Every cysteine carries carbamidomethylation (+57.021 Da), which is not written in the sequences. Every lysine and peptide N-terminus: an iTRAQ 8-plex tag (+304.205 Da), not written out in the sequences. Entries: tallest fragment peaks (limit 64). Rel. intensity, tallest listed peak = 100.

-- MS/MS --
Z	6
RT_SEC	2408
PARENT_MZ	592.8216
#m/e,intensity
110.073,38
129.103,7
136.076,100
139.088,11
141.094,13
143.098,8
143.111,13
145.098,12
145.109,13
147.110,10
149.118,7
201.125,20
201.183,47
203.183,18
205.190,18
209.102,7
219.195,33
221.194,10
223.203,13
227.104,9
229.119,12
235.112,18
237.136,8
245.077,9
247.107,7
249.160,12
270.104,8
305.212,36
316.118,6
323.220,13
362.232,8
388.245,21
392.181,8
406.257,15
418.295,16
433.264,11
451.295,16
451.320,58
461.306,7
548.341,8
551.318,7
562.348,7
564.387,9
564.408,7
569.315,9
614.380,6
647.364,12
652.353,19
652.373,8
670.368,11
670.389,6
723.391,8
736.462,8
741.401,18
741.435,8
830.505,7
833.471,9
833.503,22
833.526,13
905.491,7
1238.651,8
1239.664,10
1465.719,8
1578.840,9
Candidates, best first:
1. TYTAYLDLEKDFADEVVHPGDLK (prob. 90%)
Modified residues: only the fixed ones; Monoisotopic mass: 3550.8963 Da; Precursor mass error: -2.9 ppm; Explained intensity: 39%; Cleavages seen: 8 of 22; Taxon: Felis catus
Fragment ions:
110.073,Imm-H
136.076,Imm-Y
305.212,whole tag
392.181,int. YLD
406.257,b1
451.320,y1
551.318,b2-H2O
564.408,y2
569.315,b2
652.353,b3-H2O
670.368,b3
723.391,b4-H2O
736.462,y4
741.401,b4
833.503,y5

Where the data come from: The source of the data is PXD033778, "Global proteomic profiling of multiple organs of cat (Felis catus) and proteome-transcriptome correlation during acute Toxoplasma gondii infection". The biological material was derived from Felis catus. Conditions of this sample: time: 7 days post-infection. Proteolysis was carried out with trypsin. Run on TripleTOF 5600.